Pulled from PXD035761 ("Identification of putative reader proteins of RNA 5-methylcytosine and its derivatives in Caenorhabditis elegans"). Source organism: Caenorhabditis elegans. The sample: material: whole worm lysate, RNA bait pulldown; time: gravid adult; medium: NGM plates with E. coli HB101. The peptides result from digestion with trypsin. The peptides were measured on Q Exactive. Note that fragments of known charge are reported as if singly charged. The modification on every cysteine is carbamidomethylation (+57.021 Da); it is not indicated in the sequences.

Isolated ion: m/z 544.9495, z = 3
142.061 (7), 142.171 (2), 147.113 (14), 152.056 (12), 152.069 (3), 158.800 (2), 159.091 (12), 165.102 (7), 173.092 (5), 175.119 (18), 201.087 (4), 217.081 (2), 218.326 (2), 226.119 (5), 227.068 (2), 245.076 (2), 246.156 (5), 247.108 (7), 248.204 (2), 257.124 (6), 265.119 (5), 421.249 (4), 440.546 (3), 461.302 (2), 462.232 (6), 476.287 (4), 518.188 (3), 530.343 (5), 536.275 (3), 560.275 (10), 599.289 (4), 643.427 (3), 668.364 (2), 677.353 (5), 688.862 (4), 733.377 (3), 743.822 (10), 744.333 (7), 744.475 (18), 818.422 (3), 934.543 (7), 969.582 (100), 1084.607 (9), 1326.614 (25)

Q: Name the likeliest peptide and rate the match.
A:
* GAQYEDPQTLNLRK (0.99)

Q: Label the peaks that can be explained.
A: 147.113 y1, 217.081 internal ED-CO, 226.119 internal PQ, 227.068 internal ED-H2O, 245.076 internal ED, 257.124 b3, 476.287 y8-H2O++, 530.343 y4, 643.427 y5, 688.862 y11++, 744.475 y6, 969.582 y8, 1084.607 y9

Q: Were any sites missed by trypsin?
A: Yes: after R13 (1 in all).

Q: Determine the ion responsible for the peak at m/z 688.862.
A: m/z: 688.862 | Ion: y11++ | Description: the last 11 residues (YEDPQTLNLRK), charge 2+